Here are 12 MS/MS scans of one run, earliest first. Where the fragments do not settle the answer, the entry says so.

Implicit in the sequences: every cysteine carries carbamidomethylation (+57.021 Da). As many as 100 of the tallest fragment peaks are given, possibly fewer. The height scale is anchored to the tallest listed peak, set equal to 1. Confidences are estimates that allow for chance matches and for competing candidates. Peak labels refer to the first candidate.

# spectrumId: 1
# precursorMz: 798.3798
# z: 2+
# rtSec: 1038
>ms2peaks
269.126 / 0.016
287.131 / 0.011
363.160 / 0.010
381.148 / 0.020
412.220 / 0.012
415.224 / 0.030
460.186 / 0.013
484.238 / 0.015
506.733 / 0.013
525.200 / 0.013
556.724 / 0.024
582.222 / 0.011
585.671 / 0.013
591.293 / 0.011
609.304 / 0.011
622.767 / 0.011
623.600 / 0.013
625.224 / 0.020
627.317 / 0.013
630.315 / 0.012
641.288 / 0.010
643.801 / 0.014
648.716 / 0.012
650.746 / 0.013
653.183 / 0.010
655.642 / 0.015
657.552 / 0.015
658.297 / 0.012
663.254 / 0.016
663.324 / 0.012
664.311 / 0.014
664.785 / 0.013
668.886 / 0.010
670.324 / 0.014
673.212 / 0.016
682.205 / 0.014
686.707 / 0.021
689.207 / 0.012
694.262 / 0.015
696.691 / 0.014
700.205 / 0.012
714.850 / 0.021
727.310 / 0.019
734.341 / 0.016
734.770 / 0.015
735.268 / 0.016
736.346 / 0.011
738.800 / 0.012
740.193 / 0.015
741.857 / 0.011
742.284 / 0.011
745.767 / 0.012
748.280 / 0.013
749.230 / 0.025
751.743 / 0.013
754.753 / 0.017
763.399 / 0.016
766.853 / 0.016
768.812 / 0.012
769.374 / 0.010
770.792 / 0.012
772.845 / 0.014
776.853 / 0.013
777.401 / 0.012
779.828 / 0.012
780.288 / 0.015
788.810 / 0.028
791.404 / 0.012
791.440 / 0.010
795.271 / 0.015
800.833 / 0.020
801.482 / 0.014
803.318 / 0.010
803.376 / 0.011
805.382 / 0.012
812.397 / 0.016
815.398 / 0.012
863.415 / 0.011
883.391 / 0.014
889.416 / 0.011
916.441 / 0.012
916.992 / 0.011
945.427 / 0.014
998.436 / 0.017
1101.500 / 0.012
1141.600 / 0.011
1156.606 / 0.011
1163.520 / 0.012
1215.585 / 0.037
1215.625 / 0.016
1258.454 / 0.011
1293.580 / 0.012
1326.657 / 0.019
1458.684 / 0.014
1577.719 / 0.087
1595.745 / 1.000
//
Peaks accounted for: no assignments
Match: no peptide assigned

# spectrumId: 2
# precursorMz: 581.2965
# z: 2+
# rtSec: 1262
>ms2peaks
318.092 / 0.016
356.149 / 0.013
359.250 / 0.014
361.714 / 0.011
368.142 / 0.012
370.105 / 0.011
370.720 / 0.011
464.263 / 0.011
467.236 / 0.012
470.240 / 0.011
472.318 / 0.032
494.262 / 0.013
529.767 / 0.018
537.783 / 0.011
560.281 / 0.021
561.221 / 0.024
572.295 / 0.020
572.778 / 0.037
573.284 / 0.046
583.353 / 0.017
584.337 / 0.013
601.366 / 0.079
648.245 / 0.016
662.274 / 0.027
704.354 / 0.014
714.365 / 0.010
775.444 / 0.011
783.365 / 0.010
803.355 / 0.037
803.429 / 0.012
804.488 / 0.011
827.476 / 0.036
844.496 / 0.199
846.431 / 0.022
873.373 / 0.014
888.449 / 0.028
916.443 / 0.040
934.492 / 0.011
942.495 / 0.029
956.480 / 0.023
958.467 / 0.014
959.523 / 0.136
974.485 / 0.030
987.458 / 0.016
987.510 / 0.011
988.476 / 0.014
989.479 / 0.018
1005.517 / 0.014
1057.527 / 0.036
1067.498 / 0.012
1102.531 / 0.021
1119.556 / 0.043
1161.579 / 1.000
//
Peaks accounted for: y4 at 472.318, y5 +E at 601.366, y7 +SR at 844.496, y8 +D at 959.523, y9++ +D at 537.783, b3 +SDD at 318.092, b5 +SR at 561.221, b7 +EL at 803.355, b8 +L at 916.443, b9 +A at 987.458, y5-H2O at 583.353, y5-NH3 at 584.337, y6-NH3++ at 370.720, y7-NH3 at 827.476, y8-NH3 at 942.495, y9-NH3 at 1057.527, parent-H2O++ at 572.295, parent-NH3++ at 572.778, parent at 1161.579, parent-NH3++ 13C at 573.284
Match: SDDSRELLAR (99%)
PTMs: none
Backbone bonds with an ion: 8 of 9

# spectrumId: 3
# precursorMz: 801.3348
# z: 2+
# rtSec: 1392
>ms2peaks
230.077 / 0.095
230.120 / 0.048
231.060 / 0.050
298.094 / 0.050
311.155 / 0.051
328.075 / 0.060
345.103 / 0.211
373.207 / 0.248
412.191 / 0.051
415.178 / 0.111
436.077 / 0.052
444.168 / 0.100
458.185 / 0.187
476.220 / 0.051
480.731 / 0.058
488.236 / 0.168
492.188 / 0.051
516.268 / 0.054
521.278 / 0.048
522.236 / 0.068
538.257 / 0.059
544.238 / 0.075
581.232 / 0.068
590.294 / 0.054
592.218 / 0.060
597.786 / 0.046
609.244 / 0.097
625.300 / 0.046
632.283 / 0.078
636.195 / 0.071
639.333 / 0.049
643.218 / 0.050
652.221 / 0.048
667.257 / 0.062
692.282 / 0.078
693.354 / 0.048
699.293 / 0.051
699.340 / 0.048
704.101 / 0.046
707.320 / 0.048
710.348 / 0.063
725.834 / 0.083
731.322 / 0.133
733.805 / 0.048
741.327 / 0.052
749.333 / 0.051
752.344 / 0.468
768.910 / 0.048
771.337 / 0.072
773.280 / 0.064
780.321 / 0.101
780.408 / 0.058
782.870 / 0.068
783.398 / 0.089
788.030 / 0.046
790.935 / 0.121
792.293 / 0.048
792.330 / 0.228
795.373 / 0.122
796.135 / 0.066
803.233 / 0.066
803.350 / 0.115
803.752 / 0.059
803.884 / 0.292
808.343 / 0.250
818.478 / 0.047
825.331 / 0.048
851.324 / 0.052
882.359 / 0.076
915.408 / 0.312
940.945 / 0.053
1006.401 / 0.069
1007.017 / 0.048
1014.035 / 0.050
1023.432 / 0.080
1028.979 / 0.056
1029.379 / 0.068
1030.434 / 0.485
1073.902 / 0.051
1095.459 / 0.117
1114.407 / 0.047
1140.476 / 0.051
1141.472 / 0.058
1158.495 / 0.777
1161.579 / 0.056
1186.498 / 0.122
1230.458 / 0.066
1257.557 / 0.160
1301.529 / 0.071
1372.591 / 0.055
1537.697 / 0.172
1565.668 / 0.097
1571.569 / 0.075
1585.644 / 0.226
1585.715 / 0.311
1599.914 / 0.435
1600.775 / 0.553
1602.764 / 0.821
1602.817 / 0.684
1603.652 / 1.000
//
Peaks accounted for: y3 +PEK at 373.207, y4 +D at 488.236, y6 +TY at 752.344, y7 +Y at 915.408, y8 +D at 1030.434, y9 +Q at 1158.495, y10 +V at 1257.557, y11 +D at 1372.591, b2 +ND at 230.077, b3 +D at 345.103, b4 +V at 444.168, y9-H2O at 1140.476, y9-NH3 at 1141.472, b3-NH3 at 328.075, parent-H2O++ at 792.330, int(DDVQ) at 458.185
Match: NDDVQDYTYDPEK (99%)
PTMs: none
Backbone bonds with an ion: 8 of 12

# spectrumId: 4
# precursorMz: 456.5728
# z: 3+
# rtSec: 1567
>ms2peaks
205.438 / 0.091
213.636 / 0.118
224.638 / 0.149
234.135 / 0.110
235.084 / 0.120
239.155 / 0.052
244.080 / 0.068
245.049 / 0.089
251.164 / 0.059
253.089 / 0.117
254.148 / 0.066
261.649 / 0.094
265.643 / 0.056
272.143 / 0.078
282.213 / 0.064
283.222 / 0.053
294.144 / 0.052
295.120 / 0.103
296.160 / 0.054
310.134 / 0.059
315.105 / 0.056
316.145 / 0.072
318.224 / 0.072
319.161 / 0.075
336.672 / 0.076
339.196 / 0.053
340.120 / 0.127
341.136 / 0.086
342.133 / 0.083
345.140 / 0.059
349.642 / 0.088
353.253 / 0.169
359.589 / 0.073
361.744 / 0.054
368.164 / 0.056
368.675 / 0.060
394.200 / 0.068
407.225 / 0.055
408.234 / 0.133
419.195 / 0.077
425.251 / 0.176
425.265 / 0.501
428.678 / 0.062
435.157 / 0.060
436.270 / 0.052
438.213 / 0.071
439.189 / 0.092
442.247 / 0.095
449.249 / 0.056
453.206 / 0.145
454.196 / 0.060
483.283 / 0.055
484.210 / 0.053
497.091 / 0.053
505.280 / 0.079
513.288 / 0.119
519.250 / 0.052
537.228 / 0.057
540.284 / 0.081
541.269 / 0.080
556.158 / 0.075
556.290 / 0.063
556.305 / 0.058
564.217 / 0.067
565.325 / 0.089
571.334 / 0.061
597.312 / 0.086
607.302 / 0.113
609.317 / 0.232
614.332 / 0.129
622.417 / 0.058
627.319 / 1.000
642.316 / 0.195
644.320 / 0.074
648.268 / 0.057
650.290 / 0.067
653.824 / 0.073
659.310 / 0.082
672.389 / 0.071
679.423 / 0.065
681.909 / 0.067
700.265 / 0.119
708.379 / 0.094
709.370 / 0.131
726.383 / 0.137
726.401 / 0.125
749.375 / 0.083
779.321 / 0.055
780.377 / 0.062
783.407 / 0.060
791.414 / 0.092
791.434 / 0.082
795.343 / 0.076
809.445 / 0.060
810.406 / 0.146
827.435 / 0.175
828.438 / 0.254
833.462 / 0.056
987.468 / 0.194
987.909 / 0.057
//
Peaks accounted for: y3 +HIR at 425.265, y4 +D at 540.284, y5 +S at 627.319, y6 +V at 726.383, y7 +T at 827.435, y8 +C at 987.468, b6 at 642.316, b8 +VS at 828.438, b11++ +DHI at 597.312, y3-NH3 at 408.234, y5-H2O at 609.317, y6-H2O at 708.379, y6-NH3 at 709.370, b8-H2O at 810.406, a6 at 614.332, int(SDHI) at 453.206
Match: ALT[Dehydrated]ICTVSDHIR (85%); something unlisted (15%)
PTMs: dehydration on T3
Backbone bonds with an ion: 7 of 11

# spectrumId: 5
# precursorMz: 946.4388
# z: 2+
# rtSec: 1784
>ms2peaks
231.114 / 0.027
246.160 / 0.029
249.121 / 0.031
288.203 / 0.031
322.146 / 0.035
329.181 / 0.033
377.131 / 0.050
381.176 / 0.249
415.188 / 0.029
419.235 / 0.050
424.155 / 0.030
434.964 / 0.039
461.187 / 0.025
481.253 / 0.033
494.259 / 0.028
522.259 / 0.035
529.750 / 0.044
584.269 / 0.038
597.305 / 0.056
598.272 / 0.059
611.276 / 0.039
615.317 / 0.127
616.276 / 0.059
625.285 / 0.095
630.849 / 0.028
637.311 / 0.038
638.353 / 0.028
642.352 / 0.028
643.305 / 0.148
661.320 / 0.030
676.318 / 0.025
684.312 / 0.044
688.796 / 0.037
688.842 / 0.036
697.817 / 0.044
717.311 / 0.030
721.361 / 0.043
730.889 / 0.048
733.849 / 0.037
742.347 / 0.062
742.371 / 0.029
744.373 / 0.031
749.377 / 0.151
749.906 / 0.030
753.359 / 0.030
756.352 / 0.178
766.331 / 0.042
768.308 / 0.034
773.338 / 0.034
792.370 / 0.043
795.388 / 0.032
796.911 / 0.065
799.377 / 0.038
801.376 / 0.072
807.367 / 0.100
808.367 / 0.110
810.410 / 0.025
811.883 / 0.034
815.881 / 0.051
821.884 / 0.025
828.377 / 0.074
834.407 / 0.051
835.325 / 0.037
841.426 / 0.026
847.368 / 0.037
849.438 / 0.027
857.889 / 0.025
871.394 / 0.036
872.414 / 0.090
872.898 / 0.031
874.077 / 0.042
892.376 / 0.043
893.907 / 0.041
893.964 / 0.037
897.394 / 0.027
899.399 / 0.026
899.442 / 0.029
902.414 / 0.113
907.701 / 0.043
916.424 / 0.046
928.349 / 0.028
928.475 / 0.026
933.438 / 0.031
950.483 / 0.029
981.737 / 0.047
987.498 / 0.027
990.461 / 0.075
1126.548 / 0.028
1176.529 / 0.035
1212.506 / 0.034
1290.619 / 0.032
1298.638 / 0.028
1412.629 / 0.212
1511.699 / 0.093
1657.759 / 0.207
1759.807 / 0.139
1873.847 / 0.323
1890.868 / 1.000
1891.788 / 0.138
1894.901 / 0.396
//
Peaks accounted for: y3 +FTN at 381.176, y5 +YV at 643.305, y7 +GT at 801.376, y8 +T at 902.414, b6 at 615.317, b9 +PDY at 990.461, b12++ +TGT at 625.285, b13 +Y at 1412.629, b14 +V at 1511.699, b14++ at 756.352, b16 +FT at 1759.807, b6-H2O at 597.305, b6-NH3 at 598.272, b12-H2O++ at 616.276, b13-H2O++ at 697.817, b16-H2O++ at 871.394
Match: VTGDKNPDYTGTYVFTN (75%); something unlisted (25%)

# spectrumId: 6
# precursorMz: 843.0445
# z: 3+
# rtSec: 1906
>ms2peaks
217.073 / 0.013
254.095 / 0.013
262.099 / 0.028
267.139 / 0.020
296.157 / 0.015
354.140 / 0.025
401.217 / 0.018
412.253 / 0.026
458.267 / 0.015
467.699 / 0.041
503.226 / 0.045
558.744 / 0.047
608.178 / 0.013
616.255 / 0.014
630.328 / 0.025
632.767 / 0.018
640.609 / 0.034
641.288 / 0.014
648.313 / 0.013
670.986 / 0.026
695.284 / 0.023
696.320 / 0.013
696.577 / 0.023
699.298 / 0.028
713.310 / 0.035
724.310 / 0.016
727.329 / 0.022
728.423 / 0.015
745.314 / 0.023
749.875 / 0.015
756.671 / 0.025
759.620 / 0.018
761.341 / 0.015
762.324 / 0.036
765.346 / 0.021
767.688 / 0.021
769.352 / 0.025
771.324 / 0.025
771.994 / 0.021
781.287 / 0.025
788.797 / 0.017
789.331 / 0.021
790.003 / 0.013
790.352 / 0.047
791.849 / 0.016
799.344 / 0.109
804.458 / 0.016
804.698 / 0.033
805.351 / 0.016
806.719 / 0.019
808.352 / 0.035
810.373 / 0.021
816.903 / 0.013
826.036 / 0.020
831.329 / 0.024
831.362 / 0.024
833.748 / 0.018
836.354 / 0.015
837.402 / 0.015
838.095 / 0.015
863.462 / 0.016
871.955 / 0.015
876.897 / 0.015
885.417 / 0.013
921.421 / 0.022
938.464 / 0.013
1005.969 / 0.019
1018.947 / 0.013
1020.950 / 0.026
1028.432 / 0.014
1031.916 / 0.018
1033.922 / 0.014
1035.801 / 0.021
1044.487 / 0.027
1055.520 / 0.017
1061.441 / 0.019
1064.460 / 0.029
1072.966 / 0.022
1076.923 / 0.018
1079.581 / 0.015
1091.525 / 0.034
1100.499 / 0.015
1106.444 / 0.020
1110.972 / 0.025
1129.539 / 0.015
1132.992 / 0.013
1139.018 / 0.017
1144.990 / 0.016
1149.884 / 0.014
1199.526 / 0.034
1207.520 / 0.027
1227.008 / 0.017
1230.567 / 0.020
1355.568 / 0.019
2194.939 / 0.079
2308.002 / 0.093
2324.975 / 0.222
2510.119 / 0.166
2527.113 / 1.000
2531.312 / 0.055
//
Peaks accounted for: no assignments
Match: none found

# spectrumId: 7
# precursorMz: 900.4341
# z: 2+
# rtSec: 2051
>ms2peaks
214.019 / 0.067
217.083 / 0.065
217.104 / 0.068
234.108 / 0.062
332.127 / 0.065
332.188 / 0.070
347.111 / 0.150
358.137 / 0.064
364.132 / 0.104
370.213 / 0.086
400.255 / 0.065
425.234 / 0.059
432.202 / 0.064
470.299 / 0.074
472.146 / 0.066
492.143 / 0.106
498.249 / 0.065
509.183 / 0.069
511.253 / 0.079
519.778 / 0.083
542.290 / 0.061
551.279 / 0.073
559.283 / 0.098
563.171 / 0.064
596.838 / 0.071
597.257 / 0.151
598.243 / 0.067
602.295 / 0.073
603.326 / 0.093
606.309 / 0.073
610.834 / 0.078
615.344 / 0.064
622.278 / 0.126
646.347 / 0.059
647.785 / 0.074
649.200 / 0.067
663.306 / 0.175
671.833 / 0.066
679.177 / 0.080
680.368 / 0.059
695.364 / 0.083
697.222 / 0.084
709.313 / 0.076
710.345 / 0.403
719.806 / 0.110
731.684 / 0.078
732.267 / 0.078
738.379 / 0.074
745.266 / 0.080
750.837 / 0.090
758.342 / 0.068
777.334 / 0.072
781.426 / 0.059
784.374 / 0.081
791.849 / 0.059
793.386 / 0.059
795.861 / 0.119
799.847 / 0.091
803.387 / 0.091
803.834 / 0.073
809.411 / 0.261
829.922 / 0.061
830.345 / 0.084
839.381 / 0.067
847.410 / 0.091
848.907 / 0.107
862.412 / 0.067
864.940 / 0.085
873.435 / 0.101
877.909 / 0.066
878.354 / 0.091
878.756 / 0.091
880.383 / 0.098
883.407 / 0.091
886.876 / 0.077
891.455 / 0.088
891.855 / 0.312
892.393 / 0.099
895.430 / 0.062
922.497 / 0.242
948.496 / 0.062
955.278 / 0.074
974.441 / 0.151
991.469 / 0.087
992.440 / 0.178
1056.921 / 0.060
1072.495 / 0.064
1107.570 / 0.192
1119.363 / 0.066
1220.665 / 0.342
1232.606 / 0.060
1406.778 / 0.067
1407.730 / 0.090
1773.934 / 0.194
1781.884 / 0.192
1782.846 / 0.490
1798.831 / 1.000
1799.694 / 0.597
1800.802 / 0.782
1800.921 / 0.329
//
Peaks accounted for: y2 +QS at 234.108, y8 at 878.354, y9 +L at 991.469, b6 at 597.257, b7 +L at 710.345, b8 +V at 809.411, b9 +L at 922.497, b11 +NA at 1107.570, b12 +I at 1220.665, b12++ at 610.834, b13++ +A at 646.347, y2-NH3 at 217.083, y4-NH3 at 492.143, y5-NH3 at 563.171, y9-NH3 at 974.441, y10-H2O at 1072.495, b14-NH3++ at 695.364
Match: SGVSHELVLNAIADCQS (99%)
PTMs: only the fixed ones
Backbone bonds with an ion: 8 of 16

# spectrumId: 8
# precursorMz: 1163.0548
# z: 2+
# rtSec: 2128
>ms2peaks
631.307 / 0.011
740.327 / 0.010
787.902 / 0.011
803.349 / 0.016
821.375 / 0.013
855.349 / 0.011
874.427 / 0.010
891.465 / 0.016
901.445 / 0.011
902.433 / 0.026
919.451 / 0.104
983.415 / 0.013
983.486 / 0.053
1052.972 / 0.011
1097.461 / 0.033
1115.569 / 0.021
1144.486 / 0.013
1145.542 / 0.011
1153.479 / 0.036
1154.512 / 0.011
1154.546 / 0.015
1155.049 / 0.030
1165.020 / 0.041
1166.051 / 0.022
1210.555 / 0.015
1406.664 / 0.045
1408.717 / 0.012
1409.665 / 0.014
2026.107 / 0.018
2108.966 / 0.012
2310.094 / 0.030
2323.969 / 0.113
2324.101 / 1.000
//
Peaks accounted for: y7 at 740.327, y8 +D at 855.349, y10 +AG at 983.415, y11 +N at 1097.461, y12 +L at 1210.555, y14 +PV at 1406.664, b9 at 919.451, b11 +PV at 1115.569, b21 at 2108.966, b6-H2O at 631.307, b8-NH3 at 803.349, b9-H2O at 901.445, b9-NH3 at 902.433, parent-NH3++ at 1154.546, parent-NH3++ 13C at 1155.049
Match: LATEFSGNVPVLNAGDGSNQHPT (90%)
PTMs: none
Backbone bonds with an ion: 7 of 22

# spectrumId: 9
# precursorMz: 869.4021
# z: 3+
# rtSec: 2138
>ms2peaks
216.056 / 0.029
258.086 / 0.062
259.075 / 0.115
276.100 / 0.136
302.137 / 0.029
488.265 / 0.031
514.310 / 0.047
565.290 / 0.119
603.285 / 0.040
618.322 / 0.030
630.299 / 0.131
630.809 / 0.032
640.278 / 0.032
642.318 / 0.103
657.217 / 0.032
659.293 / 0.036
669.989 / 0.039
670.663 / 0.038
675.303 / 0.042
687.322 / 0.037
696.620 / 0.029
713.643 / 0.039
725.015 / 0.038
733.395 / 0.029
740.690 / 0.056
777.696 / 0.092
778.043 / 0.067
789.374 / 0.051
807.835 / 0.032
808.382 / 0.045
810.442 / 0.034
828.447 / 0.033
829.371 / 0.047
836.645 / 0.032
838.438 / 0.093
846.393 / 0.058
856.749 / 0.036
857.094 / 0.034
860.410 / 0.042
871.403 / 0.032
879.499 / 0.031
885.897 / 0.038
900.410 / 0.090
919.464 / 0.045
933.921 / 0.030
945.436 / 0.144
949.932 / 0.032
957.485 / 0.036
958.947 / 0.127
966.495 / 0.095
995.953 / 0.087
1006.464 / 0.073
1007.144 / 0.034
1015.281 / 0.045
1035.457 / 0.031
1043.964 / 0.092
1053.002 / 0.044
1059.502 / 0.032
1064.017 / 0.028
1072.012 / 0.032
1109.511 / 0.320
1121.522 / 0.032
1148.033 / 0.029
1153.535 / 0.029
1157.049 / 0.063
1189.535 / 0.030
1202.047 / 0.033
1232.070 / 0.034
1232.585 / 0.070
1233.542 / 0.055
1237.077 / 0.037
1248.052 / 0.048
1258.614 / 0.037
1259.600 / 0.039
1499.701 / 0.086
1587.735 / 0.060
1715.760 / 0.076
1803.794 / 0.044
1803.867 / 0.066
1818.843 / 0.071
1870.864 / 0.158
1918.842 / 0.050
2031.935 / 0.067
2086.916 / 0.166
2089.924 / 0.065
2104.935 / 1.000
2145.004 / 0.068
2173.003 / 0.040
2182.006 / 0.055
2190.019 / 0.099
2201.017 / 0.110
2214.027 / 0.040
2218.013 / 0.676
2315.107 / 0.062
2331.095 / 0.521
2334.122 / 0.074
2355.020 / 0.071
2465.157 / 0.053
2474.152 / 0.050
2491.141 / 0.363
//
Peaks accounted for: y2 +CP at 276.100, y7 at 789.374, b3 +SVD at 302.137, b6 +PSR at 642.318, b8 +PV at 838.438, b9 +Q at 966.495, b10++ +Y at 565.290, b11 +E at 1258.614, b21 at 2104.935, b22 +I at 2218.013, b22++ at 1109.511, b23 +I at 2331.095, b24 +C at 2491.141, y21-H2O at 2190.019, y23-NH3++ at 1202.047, b18-H2O++ at 900.410, b19-H2O at 1870.864, b21-H2O at 2086.916, b21-H2O++ at 1043.964, b22-NH3 at 2201.017, b23-H2O++ at 1157.049, b24-H2O++ at 1237.077, a8 at 810.442
Match: SVDPSRPVQYEGGGADTTATDIICP (99%)
PTMs: only the fixed ones
Backbone bonds with an ion: 11 of 24

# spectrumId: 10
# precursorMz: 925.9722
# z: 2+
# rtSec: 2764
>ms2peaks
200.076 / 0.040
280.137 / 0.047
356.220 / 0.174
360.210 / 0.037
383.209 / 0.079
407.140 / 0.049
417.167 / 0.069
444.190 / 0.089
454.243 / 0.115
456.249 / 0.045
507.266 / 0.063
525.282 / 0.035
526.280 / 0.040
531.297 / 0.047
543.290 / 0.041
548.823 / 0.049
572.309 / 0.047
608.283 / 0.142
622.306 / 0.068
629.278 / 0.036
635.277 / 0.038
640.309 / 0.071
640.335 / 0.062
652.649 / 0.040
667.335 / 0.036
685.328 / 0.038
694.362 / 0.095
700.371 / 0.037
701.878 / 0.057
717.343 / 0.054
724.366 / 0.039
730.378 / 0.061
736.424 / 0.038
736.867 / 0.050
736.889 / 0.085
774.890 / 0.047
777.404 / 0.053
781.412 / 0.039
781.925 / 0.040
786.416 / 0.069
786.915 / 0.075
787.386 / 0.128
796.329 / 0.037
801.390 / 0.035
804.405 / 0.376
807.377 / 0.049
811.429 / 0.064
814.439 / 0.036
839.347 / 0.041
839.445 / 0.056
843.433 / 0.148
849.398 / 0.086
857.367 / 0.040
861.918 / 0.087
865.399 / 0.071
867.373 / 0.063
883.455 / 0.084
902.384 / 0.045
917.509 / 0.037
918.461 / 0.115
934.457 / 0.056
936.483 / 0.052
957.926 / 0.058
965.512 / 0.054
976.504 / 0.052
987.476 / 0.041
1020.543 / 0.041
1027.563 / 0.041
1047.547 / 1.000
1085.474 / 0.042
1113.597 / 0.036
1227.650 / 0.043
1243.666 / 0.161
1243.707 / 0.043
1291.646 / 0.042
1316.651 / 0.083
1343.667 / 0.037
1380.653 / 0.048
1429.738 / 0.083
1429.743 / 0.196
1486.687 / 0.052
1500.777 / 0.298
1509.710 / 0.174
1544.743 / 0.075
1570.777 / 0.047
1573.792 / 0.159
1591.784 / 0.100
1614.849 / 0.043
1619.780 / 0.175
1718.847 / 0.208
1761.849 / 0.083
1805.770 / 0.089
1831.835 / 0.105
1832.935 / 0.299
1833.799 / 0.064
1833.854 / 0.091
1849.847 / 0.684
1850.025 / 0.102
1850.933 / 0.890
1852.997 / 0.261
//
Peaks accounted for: y5 at 608.283, y7 +PV at 804.405, b9 at 934.457, b10 +I at 1047.547, b12 +PV at 1243.666, b13 +W at 1429.743, b14 +A at 1500.777, b15++ +A at 786.416, b16++ +N at 843.433, y7-NH3 at 787.386, b15-H2O++ at 777.404, parent at 1850.933, int(PVW) at 383.209, int(PVWA) at 454.243, int(PVWAA) at 525.282, b15++ 13C at 786.915
Match: AVHPLTGEEIPVWAANF (80%); something unlisted (20%)

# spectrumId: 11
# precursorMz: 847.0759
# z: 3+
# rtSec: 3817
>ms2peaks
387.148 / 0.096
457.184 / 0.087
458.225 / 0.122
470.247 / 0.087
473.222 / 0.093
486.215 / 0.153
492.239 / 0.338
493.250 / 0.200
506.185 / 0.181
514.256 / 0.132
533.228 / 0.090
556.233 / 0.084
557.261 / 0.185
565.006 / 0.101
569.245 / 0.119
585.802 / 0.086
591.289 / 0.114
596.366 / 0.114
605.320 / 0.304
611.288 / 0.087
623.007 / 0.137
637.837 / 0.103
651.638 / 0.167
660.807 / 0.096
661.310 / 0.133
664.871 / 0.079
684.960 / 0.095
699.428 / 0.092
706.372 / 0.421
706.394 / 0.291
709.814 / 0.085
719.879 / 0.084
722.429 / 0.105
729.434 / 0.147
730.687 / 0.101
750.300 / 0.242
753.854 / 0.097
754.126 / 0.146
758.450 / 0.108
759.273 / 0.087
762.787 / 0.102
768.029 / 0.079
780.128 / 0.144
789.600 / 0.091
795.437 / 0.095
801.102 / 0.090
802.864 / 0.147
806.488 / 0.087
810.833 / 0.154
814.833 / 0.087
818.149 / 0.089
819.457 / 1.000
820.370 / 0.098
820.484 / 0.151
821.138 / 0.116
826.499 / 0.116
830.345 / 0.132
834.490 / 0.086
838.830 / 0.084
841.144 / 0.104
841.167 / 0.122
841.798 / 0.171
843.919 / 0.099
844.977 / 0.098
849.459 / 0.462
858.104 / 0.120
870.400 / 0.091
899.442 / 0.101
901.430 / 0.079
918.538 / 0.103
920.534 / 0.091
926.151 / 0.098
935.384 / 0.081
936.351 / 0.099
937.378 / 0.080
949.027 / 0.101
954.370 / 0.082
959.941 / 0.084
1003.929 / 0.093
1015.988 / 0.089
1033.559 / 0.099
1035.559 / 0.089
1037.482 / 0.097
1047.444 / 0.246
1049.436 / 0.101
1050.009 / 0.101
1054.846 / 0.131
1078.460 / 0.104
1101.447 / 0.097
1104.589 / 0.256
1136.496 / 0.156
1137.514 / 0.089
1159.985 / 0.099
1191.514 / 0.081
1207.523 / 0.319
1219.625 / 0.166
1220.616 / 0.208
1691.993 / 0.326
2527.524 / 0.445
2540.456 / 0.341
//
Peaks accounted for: y4 at 492.239, y5 +I at 605.320, y6 +T at 706.372, y7 +I at 819.457, y8 +V at 918.538, y9 +D at 1033.559, y10 +A at 1104.589, y11 +D at 1219.625, b4 at 506.185, b6 +IM at 750.300, b10 at 1136.496, b11 +A at 1207.523, b9-H2O at 1047.444
Match: EFNDIMDSIAALDADVITIETSR (99%)
PTMs: none
Backbone bonds with an ion: 12 of 22

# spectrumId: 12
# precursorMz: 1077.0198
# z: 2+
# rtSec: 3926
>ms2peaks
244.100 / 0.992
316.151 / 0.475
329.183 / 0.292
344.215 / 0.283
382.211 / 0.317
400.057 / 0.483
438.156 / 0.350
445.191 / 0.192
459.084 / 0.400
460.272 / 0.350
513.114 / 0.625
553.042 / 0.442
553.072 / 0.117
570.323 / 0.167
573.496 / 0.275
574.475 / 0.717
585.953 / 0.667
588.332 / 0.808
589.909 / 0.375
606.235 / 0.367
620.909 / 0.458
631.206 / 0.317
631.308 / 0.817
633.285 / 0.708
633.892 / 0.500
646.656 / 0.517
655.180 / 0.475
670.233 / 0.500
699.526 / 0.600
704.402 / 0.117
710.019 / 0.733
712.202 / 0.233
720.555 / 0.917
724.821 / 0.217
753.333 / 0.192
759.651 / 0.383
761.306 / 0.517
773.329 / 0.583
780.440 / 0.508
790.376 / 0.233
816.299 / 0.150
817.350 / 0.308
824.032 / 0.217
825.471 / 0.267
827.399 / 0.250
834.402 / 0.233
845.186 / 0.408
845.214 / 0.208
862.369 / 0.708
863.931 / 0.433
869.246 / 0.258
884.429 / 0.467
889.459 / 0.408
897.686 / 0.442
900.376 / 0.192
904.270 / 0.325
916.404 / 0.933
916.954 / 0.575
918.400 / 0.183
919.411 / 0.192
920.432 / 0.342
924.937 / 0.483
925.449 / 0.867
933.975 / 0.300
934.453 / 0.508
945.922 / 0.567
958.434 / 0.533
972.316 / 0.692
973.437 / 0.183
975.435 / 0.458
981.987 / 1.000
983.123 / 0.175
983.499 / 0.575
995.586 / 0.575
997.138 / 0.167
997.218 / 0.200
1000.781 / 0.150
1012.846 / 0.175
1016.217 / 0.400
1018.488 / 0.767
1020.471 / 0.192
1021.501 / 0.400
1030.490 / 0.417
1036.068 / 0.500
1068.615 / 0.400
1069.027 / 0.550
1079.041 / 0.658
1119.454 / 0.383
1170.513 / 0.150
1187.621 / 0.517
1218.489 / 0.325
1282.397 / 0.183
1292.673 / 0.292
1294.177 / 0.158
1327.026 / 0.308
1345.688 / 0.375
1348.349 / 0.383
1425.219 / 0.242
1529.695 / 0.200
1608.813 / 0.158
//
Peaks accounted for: y5 at 460.272, y6 +Q at 588.332, b3 +SDL at 316.151, b7 at 761.306, b8 +T at 862.369, b9 +I at 975.435, y6-H2O at 570.323
Match: SDLMGEQTILCGM[Oxidation]LQAGSLL (55%); something unlisted (45%)

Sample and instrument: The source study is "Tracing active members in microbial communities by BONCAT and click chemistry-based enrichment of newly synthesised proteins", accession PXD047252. The study's record names Saccharomyces cerevisiae and Escherichia coli str. K-12 substr. W3110. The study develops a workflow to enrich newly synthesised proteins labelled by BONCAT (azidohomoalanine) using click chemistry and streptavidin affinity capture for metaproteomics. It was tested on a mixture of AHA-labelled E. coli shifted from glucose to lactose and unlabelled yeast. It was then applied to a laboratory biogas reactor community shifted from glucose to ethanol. The sample: extract: newly synthesised protein eluate (amino acid-blocked streptavidin beads). Enzymatic digestion was performed using trypsin. Acquired on Bruker Daltonics timsTOF series.